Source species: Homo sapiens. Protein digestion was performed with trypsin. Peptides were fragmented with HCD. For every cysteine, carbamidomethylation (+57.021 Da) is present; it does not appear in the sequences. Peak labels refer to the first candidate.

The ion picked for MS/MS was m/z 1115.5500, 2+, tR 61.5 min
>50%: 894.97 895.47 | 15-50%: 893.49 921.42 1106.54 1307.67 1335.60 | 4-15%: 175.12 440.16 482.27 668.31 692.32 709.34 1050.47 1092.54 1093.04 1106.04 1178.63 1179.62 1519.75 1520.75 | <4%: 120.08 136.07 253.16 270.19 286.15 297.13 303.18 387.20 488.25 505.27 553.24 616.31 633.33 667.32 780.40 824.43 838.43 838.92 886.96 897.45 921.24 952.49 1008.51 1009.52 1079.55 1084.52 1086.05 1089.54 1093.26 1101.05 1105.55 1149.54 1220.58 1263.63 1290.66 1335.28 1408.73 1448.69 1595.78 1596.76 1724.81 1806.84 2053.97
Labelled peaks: 895.47: y15++ isotope; 894.97: y15++; 893.49: y7; 1307.67: y11; 1106.54: prec-H2O++; 1520.75: y13 isotope; 1519.75: y13; 175.12: y1; 482.27: DLRP internal; 1178.63: y10; 1079.55: y9; 505.27: y4; 286.15: y2-NH3; 838.92: y14++ isotope; 952.49: y16++; 838.43: y14++; 387.20: y3-NH3; 303.18: y2; 633.33: y5; 780.40: y6; 120.08: immonium F; 616.31: y5-NH3; 488.25: y4-NH3; 1008.51: y8
Sequence: [Acetyl]-FHDLRPDEVADLFQTTQR [0.99]
Modifications: acetylation on the N-terminus
Chemical formula: C98H148N28O32
Calculated monoisotopic mass: 2229.0814 Da
Species: Homo sapiens
Stretches of unproven order: F1-H2, P6-D7